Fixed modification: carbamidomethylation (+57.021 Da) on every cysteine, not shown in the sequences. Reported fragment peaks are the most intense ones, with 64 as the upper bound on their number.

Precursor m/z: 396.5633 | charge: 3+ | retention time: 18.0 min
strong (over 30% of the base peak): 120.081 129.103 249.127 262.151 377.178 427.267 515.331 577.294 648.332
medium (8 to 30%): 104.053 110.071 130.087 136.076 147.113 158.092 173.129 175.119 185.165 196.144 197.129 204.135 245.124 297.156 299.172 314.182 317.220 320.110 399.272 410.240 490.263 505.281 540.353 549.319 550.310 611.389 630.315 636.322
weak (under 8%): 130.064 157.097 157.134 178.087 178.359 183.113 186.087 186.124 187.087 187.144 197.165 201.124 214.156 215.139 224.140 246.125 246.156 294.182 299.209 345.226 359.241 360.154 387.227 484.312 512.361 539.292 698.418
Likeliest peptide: KGQLLASLDSR - 99%
Modified residues: none; Chemical formula: C50H90N16O17; Error: +0.9 ppm; Intensity explained: 51%; Cleavages seen: 9 of 10; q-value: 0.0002; From protein: Periplasmic linker protein, putative (VC_1756, Q9KR86); Location: 93-103; Taxon: Vibrio cholerae; Residues the ladder does not order: K1-G2
Peak labels: 175.12 y1; 262.15 y2; 377.18 y3; 490.26 y4; 577.29 y5; 648.33 y6; 186.12 b2; 314.18 b3; 427.27 b4; 540.35 b5; 611.39 b6; 698.42 b7; 158.09 y1-17; 245.12 y2-17; 360.15 y3-17; 297.16 b3-17; 410.24 b4-17; 399.27 a4; 173.13 int. SL-28; 183.11 int. SL-18; 186.09 int. GQ; 201.12 int. SL; 299.17 int. GQL

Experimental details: The material is from Vibrio cholerae O1 biovar El Tor str. N16961. Membrane fractions of Vibrio cholerae wild type, a glpG deletion mutant and an rssP insertion mutant were compared by label-free proteomics. The aim was to find proteins that need the rhomboid proteases GlpG or RssP for membrane localization. Sample details: strain: N16961; material: membrane fraction; fraction: gel band 10. The protease here was trypsin. Source instrument: Orbitrap Fusion Lumos.